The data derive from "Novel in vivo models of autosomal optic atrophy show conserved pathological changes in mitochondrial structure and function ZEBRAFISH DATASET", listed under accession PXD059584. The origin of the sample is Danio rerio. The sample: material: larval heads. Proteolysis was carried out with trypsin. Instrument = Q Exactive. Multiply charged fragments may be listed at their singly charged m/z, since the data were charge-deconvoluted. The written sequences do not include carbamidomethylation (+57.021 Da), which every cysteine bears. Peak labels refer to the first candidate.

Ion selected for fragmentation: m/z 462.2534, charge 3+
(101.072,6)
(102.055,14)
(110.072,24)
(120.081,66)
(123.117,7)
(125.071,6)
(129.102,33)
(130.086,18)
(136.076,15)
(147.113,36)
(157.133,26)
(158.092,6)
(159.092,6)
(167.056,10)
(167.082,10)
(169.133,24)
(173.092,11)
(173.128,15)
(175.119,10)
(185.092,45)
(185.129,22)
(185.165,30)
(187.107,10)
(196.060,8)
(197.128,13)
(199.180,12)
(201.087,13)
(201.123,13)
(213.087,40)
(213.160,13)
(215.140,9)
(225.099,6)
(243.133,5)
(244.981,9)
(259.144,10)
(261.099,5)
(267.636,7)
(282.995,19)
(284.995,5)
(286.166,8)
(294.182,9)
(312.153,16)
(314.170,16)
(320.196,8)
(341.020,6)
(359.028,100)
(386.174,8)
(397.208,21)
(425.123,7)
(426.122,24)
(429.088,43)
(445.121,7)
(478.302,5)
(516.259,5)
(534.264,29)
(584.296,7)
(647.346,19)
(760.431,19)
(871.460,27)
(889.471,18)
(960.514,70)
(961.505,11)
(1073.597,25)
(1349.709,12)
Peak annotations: y1 (147.113), y3 (397.208), y4 (534.264), y4^2+ (267.636), y5 (647.346), y6 (760.431), y7 (889.471), y8 (960.514), y9 (1073.597), b2 (213.087), b3 (312.153), y1-H2O (129.102), y1-NH3 (130.086), y4-H2O (516.259), y7-H2O (871.460), a2 (185.092), int LAE (314.170), Imm-E (102.055), Imm-H (110.072), Imm-Y (136.076)
Candidate peptides:
* DPVLAELLHSYK (confidence 0.99)
Modified residues: none | Chemical formula: C64H101N15O19 | Bonds covered: 9 of 11 | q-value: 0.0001 | Protein match: DNA helicase (atrx, A0A8M9QKH6) | Location: 1816-1827 | Observed mass: 1383.738 Da